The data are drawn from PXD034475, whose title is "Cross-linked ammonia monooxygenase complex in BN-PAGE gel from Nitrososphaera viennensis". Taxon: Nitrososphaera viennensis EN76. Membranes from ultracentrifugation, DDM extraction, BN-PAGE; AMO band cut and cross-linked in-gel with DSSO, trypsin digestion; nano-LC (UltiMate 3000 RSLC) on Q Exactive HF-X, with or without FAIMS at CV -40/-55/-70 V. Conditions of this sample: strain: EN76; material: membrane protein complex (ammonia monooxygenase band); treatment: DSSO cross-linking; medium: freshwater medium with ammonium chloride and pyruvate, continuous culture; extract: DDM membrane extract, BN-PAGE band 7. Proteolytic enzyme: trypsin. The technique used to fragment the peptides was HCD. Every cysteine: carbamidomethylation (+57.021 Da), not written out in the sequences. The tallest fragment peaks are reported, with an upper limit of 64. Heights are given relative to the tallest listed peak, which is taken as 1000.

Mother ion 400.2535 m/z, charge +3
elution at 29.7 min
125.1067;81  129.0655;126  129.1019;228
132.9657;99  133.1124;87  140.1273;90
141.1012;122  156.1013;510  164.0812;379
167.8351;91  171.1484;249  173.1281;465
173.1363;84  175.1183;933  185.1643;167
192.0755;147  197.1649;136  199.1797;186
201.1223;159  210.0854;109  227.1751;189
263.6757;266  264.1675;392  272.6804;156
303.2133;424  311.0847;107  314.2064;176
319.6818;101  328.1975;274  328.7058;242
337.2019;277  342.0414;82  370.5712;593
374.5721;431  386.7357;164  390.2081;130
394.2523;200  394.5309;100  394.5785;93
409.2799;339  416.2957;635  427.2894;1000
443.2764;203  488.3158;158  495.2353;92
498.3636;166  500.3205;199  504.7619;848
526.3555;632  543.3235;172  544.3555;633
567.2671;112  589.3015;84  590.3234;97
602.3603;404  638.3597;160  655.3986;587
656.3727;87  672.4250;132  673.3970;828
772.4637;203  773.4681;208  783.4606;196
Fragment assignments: no assignments
Proposed sequence: unidentified